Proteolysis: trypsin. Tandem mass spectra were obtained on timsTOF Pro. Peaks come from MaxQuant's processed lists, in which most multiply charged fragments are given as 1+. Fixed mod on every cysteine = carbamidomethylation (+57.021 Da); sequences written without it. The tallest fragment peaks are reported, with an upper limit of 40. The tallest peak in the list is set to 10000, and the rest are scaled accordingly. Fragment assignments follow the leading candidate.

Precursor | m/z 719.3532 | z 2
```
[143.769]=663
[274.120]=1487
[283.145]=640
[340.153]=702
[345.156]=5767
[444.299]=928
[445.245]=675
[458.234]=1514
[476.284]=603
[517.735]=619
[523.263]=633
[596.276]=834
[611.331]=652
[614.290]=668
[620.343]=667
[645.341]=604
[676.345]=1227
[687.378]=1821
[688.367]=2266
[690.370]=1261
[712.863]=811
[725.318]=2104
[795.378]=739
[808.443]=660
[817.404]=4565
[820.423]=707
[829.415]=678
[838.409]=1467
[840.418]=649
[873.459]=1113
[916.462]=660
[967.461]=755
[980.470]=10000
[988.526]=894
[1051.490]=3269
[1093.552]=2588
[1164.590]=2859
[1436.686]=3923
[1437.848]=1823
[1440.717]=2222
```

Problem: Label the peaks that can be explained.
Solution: 688.367 = y6; 817.404 = y7; 980.470 = y8; 1093.552 = y9; 1164.590 = y10; 274.120 = b2; 345.156 = b3

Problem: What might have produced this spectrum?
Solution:
1. SWALYEDEGVIR, probability 99%

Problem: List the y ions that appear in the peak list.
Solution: y6, y7, y8, y9 and y10.

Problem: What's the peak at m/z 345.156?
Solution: Identity of m/z 345.156: b3 - the first 3 residues (SWA), charge 1+.

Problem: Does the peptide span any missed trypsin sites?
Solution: It has none.

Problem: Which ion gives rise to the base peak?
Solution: That's y8 at m/z 980.470, in other words the last 8 residues (YEDEGVIR), charge 1+.